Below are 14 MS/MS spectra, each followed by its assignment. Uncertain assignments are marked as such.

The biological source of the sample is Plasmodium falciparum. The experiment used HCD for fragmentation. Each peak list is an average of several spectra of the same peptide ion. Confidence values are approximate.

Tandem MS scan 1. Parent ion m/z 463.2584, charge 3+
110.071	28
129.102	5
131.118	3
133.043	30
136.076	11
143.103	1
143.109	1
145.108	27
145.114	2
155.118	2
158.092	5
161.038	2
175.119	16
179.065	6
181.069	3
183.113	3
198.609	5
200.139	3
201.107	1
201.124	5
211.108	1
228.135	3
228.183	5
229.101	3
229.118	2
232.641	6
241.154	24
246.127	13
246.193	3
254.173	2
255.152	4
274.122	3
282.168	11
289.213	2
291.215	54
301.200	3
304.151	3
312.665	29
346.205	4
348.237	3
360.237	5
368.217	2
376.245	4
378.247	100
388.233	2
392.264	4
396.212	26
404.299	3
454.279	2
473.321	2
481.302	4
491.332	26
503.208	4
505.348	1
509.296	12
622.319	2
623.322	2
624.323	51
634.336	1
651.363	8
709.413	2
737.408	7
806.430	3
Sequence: (+144.10)-HNIDLC(+57.02)ISK(+144.10)
Confidence: near certain
Matched peaks: [(110.07, "imm(H)"), (133.04, "imm(C(cam))"), (145.11, "tag ion"), (183.11, "internal IS-H2O"), (198.61, "b2^2"), (200.14, "internal NI-CO"), (201.12, "internal IS"), (228.14, "internal NI"), (229.12, "internal ID"), (246.13, "internal LC(+57.02)-CO"), (254.17, "a1"), (255.15, "b3^2"), (274.12, "internal LC(+57.02)"), (282.17, "b1"), (291.22, "y1"), (304.15, "b4-NH3^2"), (312.67, "b4^2"), (360.24, "y2-H2O"), (368.22, "a2"), (378.25, "y2"), (396.21, "b2"), (473.32, "y3-H2O"), (481.30, "a3"), (491.33, "y3"), (509.30, "b3"), (624.32, "b4"), (634.34, "y4-NH3"), (651.36, "y4"), (709.41, "a5"), (737.41, "b5")]

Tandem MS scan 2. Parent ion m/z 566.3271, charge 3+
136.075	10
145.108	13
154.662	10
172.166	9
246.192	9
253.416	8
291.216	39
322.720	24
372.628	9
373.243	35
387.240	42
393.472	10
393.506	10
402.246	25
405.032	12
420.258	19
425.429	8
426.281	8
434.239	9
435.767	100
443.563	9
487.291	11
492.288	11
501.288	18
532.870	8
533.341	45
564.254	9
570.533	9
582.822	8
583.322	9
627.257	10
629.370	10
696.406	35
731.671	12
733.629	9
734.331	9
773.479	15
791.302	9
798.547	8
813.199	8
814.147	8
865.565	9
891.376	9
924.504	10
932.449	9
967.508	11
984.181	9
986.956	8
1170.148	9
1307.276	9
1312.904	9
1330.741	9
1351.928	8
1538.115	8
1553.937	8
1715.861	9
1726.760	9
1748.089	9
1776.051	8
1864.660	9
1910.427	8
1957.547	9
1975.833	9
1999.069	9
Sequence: (+144.10)-IK(+144.10)NEPMYLEK(+144.10)
Confidence: near certain
Matched peaks: [(136.08, "imm(Y)"), (145.11, "tag ion"), (291.22, "y1"), (322.72, "b3^2"), (387.24, "b4^2"), (402.25, "y2-H2O"), (420.26, "y2"), (435.77, "b5^2"), (492.29, "b6-H2O^2"), (501.29, "b6^2"), (533.34, "y3"), (582.82, "b7^2"), (583.32, "b7^2 iso1"), (696.41, "y4"), (773.48, "b4"), (924.50, "y6")]

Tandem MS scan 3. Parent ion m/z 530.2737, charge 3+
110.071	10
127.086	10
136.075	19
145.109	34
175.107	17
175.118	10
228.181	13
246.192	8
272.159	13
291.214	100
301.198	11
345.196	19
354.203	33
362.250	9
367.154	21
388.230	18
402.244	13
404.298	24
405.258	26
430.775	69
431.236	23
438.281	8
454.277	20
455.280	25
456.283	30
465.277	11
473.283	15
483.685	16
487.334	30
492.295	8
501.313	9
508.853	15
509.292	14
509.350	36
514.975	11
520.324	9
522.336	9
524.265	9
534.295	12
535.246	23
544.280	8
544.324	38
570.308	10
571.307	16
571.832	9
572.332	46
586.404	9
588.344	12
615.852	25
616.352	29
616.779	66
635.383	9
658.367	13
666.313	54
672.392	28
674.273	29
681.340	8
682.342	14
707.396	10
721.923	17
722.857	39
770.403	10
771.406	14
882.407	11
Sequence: (+144.10)-LVYSC(+57.02)DEMK(+144.10)R
Confidence: near certain
Matched peaks: [(136.08, "imm(Y)"), (145.11, "tag ion"), (175.12, "y1"), (345.20, "y4-H2O^2"), (354.20, "y4^2"), (520.32, "b3"), (524.27, "precursor-H2O^3"), (535.25, "y7^2"), (616.78, "y8^2"), (666.31, "y9^2"), (707.40, "y4"), (882.41, "b6")]

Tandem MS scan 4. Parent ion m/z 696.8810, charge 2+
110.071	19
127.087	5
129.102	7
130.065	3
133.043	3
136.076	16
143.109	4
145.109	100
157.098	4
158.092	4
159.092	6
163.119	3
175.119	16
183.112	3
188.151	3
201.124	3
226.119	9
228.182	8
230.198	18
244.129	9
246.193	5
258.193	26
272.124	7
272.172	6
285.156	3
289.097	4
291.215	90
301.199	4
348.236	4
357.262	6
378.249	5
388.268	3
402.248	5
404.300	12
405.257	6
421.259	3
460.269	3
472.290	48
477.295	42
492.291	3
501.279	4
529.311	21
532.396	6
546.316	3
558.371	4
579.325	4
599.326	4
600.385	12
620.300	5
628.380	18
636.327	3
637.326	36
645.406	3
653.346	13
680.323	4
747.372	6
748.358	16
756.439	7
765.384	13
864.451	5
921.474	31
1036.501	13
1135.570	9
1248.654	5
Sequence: (+144.10)-IVDGVQC(+57.02)WK(+144.10)
Confidence: near certain
Matched peaks: [(129.10, "internal GV-CO"), (133.04, "imm(C(cam))"), (145.11, "tag ion"), (157.10, "internal GV"), (159.09, "imm(W)"), (230.20, "a1"), (258.19, "b1"), (272.12, "internal VDG"), (285.16, "internal GVQ"), (289.10, "internal QC(+57.02)"), (291.22, "y1"), (357.26, "b2"), (460.27, "y2-NH3"), (472.29, "b3"), (477.30, "y2"), (529.31, "b4"), (600.39, "a5"), (620.30, "y3-NH3"), (628.38, "b5"), (637.33, "y3"), (747.37, "y4-H2O"), (748.36, "y4-NH3"), (756.44, "b6"), (765.38, "y4"), (864.45, "y5"), (921.47, "y6"), (1036.50, "y7"), (1135.57, "y8")]

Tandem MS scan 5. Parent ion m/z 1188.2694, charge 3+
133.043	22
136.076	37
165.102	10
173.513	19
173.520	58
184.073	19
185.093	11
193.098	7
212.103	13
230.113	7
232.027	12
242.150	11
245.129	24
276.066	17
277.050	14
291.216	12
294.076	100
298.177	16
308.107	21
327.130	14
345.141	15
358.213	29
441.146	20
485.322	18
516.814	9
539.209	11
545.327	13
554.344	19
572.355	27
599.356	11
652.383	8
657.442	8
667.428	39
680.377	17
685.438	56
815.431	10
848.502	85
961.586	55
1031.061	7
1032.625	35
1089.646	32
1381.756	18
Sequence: (+144.10)-LINSLYLAGYEPSLLTWPFIIQTDQTFC(+57.02)D
Confidence: very likely
Matched peaks: [(133.04, "imm(C(cam))"), (136.08, "imm(Y)"), (185.09, "internal PS"), (212.10, "internal QT-H2O"), (230.11, "internal QT"), (242.15, "internal IQ"), (245.13, "internal PF"), (276.07, "y2-H2O"), (294.08, "y2"), (298.18, "internal PSL"), (308.11, "internal FC(+57.02)"), (327.13, "internal QTD-H2O"), (345.14, "internal QTD"), (358.21, "internal PFI"), (441.15, "y3"), (485.32, "b3"), (554.34, "b4-H2O"), (572.36, "b4"), (599.36, "internal PFIIQ"), (657.44, "a5"), (667.43, "b5-H2O"), (685.44, "b5"), (848.50, "b6"), (961.59, "b7"), (1032.63, "b8"), (1089.65, "b9"), (1381.76, "b11")]

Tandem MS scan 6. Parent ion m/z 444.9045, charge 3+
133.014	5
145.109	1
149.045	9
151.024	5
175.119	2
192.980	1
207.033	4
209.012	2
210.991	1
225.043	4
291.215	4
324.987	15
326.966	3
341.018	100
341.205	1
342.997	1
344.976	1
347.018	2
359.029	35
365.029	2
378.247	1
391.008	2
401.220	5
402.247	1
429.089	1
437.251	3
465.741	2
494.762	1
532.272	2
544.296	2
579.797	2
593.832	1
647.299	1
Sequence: (+144.10)-GRLSQDEIDR
Confidence: very likely
Matched peaks: [(145.11, "tag ion"), (175.12, "y1"), (341.21, "b2-NH3"), (401.22, "b6^2"), (465.74, "b7^2"), (532.27, "y4"), (579.80, "b9^2"), (647.30, "y5")]

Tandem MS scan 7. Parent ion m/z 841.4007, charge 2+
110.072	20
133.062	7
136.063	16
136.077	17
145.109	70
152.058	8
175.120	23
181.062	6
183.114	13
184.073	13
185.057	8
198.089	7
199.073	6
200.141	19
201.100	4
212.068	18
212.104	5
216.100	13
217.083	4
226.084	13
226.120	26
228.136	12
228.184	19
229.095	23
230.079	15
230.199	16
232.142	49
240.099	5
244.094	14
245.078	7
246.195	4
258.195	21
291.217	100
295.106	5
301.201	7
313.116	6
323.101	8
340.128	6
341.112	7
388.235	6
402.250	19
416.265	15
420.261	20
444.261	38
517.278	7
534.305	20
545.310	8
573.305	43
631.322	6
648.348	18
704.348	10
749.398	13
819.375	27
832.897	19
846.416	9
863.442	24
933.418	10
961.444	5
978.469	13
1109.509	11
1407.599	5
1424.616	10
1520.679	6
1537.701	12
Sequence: (+144.10)-LGEEMDNTNNEK(+144.10)
Confidence: near certain
Matched peaks: [(145.11, "tag ion"), (198.09, "internal NT-H2O"), (201.10, "internal NN-CO"), (216.10, "internal NT"), (226.08, "internal NE-H2O"), (229.10, "internal NN"), (230.08, "internal DN"), (230.20, "a1"), (244.09, "internal NE"), (258.20, "b1"), (291.22, "y1"), (402.25, "y2-H2O"), (416.27, "a3"), (420.26, "y2"), (444.26, "b3"), (517.28, "y3-NH3"), (534.31, "y3"), (545.31, "a4"), (573.31, "b4"), (631.32, "y4-NH3"), (648.35, "y4"), (704.35, "b5"), (749.40, "y5"), (819.38, "b6"), (832.90, "precursor-NH3^2"), (846.42, "y6-NH3"), (863.44, "y6"), (933.42, "b7"), (961.44, "y7-NH3"), (978.47, "y7"), (1109.51, "y8"), (1407.60, "y11-NH3"), (1424.62, "y11")]

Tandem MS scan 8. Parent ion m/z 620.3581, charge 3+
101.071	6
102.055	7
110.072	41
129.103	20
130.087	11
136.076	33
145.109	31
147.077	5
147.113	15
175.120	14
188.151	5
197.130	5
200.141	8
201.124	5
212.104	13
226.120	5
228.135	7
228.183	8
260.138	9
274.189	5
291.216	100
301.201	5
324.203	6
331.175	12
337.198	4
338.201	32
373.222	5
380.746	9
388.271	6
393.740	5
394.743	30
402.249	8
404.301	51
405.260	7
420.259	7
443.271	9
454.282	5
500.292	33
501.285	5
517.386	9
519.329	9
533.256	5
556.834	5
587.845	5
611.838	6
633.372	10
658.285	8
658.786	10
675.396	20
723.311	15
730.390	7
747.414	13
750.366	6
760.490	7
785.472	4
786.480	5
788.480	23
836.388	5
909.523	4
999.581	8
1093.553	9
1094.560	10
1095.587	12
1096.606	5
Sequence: (+144.10)-K(+144.10)EELPNLNNDLK(+144.10)
Confidence: near certain
Matched peaks: [(102.06, "imm(E)"), (145.11, "tag ion"), (200.14, "internal NL-CO"), (212.10, "internal PN"), (228.14, "internal NL"), (274.19, "y1-NH3"), (291.22, "y1"), (338.20, "b3^2"), (394.74, "b4^2"), (404.30, "y2"), (443.27, "b5^2"), (500.29, "b6^2"), (519.33, "y3"), (556.83, "b7^2"), (633.37, "y4"), (675.40, "b3"), (730.39, "y5-NH3"), (747.41, "y5"), (760.49, "a4"), (788.48, "b4"), (999.58, "b6")]

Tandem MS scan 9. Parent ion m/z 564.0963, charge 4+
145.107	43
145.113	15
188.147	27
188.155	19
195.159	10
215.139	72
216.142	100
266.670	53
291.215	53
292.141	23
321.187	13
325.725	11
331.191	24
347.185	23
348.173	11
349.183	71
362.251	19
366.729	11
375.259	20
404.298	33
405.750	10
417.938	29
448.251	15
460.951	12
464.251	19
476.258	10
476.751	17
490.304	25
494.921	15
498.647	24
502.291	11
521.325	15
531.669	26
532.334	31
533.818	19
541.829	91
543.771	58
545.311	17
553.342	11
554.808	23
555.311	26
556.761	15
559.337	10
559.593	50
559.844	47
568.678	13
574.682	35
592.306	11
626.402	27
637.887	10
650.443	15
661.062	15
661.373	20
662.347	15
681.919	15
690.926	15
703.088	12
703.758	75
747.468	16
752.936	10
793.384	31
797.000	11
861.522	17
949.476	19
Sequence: (+144.10)-K(+144.10)DEVIEK(+144.10)TEVSK(+144.10)K(+144.10)
Confidence: near certain
Matched peaks: [(145.11, "tag ion"), (266.67, "b2^2"), (291.22, "y1"), (325.73, "y3^2"), (331.19, "b3^2"), (375.26, "y4^2"), (417.94, "y7^3"), (460.95, "y8^3"), (490.30, "y6^2"), (498.65, "y9^3"), (502.29, "b9^3"), (531.67, "y10^3"), (532.33, "b2"), (559.59, "precursor-H2O^4"), (559.84, "precursor-NH3^4"), (574.68, "y11^3"), (626.40, "y7^2"), (637.89, "b7^2"), (650.44, "y3"), (661.37, "b3"), (681.92, "y8-H2O^2"), (690.93, "y8^2"), (747.47, "y9^2"), (752.94, "b9^2"), (797.00, "y10^2"), (861.52, "y11^2")]

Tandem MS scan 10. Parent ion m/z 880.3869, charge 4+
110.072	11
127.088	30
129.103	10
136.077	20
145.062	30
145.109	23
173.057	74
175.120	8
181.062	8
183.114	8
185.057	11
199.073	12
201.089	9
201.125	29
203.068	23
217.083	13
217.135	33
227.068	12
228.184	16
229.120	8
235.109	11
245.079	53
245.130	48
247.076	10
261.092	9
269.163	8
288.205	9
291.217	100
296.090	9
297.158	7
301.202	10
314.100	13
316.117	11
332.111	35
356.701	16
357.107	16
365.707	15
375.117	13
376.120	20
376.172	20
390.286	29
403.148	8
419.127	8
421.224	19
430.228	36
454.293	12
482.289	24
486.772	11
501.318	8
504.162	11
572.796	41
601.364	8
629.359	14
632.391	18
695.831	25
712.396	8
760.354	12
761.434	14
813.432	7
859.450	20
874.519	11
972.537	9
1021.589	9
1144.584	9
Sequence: (+144.10)-ISHFTEIGDMDEMEDFS(+79.97)NFK(+144.10)NSIEDIS
Confidence: likely
Next best: (+144.10)-ISHFTEIGDMDEMEDFSNFK(+144.10)NS(+79.97)IEDIS [long shot]
The peaks do not settle the modification site.
Matched peaks under the best match: [(110.07, "imm(H)"), (145.11, "tag ion"), (201.13, "y2-H2O"), (356.70, "b5-H2O^2"), (365.71, "b5^2"), (376.12, "internal MDE"), (419.13, "internal GDMD"), (421.22, "b6-H2O^2"), (430.23, "b6^2"), (454.29, "a3"), (482.29, "b3"), (486.77, "b7^2"), (572.80, "b9^2"), (601.36, "a4"), (629.36, "b4"), (695.83, "b11^2"), (712.40, "b5-H2O"), (760.35, "b12^2"), (859.45, "b6"), (972.54, "b7"), (1144.58, "b9")]

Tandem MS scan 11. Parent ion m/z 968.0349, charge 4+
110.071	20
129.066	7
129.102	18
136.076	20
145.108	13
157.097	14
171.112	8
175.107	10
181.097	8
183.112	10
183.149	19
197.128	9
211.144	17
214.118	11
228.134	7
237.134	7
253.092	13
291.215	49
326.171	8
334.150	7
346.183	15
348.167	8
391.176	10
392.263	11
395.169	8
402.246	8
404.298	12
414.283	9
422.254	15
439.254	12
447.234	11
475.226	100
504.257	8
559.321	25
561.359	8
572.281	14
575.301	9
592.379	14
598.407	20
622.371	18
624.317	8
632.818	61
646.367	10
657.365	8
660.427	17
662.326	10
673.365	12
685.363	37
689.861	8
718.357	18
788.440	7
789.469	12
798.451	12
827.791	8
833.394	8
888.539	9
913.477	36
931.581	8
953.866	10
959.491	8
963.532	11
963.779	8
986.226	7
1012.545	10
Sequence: (+144.10)-GSGEPLIDVHDLISDMIK(+144.10)K(+144.10)EEELVEVNK(+144.10)R
Confidence: near certain
Matched peaks: [(110.07, "imm(H)"), (145.11, "tag ion"), (183.15, "internal PL-CO"), (211.14, "internal PL"), (214.12, "internal VN"), (237.13, "internal VH"), (253.09, "internal HD"), (346.18, "b3"), (402.25, "internal K(+144.10)E"), (439.25, "internal PLID"), (447.23, "a4"), (475.23, "b4"), (561.36, "y3"), (572.28, "b5"), (575.30, "b10^2"), (632.82, "b11^2"), (657.37, "a6"), (660.43, "y4"), (685.36, "b6"), (789.47, "y5"), (798.45, "b7"), (827.79, "b19^3"), (888.54, "y6"), (913.48, "b8"), (963.53, "precursor-H2O^4"), (963.78, "precursor-NH3^4"), (986.23, "y21^3"), (1012.55, "b9")]

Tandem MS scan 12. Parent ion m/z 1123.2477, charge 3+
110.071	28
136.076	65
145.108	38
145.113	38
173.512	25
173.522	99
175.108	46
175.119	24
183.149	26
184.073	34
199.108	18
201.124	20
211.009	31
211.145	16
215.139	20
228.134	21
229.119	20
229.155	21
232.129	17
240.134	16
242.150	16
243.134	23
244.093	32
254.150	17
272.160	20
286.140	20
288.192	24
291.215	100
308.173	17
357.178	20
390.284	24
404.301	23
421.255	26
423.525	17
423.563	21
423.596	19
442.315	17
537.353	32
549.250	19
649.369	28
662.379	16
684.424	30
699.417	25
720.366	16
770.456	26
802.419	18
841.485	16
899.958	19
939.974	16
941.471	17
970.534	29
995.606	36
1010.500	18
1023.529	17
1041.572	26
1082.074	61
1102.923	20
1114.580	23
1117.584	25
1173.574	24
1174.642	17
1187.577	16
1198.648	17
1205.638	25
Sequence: (+144.10)-MDGTLNETPIK(+144.10)DFEW(+15.99)SGFPTIFFVK(+144.10)
Confidence: very likely
Matched peaks: [(145.11, "tag ion"), (291.22, "y1"), (390.28, "y2"), (537.35, "y3"), (549.25, "b4"), (684.42, "y4"), (802.42, "b12^2"), (995.61, "y7"), (1117.58, "precursor-NH3^3")]

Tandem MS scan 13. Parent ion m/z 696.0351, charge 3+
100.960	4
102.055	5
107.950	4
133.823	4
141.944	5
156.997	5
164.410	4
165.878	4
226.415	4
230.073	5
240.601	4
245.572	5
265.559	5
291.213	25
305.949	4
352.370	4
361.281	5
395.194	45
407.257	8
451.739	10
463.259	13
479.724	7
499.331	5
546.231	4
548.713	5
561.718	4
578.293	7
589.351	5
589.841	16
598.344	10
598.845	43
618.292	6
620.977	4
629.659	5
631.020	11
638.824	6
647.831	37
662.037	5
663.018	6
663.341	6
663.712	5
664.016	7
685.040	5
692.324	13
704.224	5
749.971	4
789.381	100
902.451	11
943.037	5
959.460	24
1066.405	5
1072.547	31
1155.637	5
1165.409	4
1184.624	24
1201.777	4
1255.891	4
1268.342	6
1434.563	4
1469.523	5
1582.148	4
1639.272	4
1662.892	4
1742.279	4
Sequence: (+144.10)-IIQNDDDIIIPNDGDK(+144.10)
Confidence: very likely
Matched peaks: [(291.21, "y1"), (395.19, "y6^2"), (451.74, "y7^2"), (463.26, "y3"), (499.33, "b3"), (578.29, "y4"), (692.32, "y5"), (789.38, "y6"), (902.45, "y7"), (1184.62, "b9")]

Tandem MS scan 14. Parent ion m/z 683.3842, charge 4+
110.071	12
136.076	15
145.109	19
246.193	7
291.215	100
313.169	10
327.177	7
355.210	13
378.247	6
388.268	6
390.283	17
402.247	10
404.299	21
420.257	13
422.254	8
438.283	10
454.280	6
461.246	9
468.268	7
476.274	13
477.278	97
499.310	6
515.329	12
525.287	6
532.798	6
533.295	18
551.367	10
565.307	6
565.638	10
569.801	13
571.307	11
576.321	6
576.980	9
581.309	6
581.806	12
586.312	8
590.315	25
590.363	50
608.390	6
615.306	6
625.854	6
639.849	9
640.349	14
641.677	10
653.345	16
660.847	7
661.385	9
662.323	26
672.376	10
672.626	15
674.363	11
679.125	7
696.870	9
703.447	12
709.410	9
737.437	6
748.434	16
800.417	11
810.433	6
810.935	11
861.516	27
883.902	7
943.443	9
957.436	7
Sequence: (+144.10)-K(+144.10)YELENNVNLNHILSEQLK(+144.10)
Confidence: near certain
Matched peaks: [(110.07, "imm(H)"), (136.08, "imm(Y)"), (145.11, "tag ion"), (291.22, "y1"), (355.21, "b3^2"), (404.30, "y2"), (422.25, "y6-H2O^2"), (476.27, "b5^2"), (515.33, "y3-NH3"), (533.30, "b6^2"), (581.31, "b7-H2O^2"), (581.81, "b7-NH3^2"), (586.31, "b12^3"), (590.32, "b7^2"), (639.85, "b8^2"), (640.35, "b8^2 iso1"), (679.13, "precursor-NH3^4"), (696.87, "b9^2"), (709.41, "b3"), (748.43, "y5"), (810.43, "b11^2"), (810.94, "b11^2 iso1"), (861.52, "y6")]